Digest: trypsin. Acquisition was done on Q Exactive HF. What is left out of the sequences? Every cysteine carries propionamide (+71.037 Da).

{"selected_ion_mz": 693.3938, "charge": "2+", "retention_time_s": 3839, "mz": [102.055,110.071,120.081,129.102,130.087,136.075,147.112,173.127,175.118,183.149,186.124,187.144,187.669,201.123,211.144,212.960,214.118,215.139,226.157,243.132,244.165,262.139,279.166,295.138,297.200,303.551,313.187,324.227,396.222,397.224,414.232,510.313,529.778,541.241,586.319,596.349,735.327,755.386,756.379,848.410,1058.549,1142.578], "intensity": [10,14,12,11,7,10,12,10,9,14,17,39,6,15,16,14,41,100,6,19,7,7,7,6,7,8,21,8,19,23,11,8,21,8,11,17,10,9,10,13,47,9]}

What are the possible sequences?
TIIPLISQ[Deamidated]CTPK
Probability: 0.85

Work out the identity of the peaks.
147.112 y_1; 244.165 y_2; 735.327 y_6; 848.410 y_7; 1058.549 y_9; 529.778 y_9^2+; 586.319 y_10^2+; 215.139 b_2; 129.102 y_1-H2O; 130.087 y_1-NH3; 187.144 a_2; 173.127 IS-CO internal; 183.149 IP-CO internal; 201.123 IS internal; 211.144 IP internal; 324.227 IIP internal

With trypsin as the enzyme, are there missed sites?
No site was missed.

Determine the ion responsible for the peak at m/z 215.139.
At m/z 215.139: b_2, corresponding to the first 2 residues (TI), charge 1+.